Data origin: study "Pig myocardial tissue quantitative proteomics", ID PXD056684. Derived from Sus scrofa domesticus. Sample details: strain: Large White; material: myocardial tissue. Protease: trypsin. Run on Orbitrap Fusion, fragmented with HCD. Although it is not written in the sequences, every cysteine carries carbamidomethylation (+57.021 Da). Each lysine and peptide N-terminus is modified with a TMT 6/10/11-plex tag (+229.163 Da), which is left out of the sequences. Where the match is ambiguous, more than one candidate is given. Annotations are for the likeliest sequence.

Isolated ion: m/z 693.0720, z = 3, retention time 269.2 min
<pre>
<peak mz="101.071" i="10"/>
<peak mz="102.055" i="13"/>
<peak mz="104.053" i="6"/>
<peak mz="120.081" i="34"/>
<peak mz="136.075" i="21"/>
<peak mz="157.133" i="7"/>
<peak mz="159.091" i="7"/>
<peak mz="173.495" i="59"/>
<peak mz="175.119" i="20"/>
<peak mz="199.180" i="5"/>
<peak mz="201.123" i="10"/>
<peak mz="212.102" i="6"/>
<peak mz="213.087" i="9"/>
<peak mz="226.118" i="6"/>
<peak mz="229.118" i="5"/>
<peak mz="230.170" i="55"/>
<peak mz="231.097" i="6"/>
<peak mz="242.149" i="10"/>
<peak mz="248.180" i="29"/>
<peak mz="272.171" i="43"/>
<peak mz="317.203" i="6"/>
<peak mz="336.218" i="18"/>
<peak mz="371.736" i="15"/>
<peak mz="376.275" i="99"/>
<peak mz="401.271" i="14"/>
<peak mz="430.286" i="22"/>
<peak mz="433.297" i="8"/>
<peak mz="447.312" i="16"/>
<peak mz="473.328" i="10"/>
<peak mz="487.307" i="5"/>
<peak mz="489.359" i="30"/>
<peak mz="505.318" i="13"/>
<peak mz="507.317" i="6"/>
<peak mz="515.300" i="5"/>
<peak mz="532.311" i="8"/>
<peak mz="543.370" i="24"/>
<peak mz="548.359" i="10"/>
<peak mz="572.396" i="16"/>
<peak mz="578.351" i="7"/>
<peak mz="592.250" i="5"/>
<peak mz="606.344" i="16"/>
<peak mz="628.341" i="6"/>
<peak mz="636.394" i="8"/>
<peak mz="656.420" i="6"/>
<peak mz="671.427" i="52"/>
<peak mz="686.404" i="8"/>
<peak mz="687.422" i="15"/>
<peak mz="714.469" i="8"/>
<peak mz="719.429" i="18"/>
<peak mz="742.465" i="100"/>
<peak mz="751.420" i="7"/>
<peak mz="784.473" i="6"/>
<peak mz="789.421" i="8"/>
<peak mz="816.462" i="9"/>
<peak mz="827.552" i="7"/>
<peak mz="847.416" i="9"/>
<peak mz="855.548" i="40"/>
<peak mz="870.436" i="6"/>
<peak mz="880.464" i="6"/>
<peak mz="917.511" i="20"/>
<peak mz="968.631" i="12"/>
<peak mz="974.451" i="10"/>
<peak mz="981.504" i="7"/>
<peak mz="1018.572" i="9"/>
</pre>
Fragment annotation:
| m/z | ion |
|---|---|
| 376.275 | y1 +K |
| 489.359 | y2 +L |
| 636.394 | y3 +M(+15.99) |
| 751.420 | y4 +D |
| 880.464 | y5 +E |
| 981.504 | y6 +T |
| 317.203 | b1 +S |
| 430.286 | b2 +L |
| 543.370 | b3 +L |
| 671.427 | b4 +Q |
| 742.465 | b5 +A |
| 855.548 | b6 +I |
| 968.631 | b7 +L |
| 572.396 | y3-CH4SO |
| 687.422 | y4-CH4SO |
| 816.462 | y5-CH4SO |
| 917.511 | y6-CH4SO |
| 714.469 | a5 |
| 827.552 | a6 |
| 101.071 | Q immonium |
| 102.055 | E immonium |
| 104.053 | M immonium |
| 230.170 | cleaved tag |
Hits:
* SLLQAILQTEDM(+15.99)LK	0.99
Molecular formula: C86[13C]8H163N19[15N]2O28S
Precursor error: +1.7 ppm
Matched intensity: 52%
Cleavages seen: 13 of 13
Neutral mass: 2076.194 Da
Stretches of unproven order: none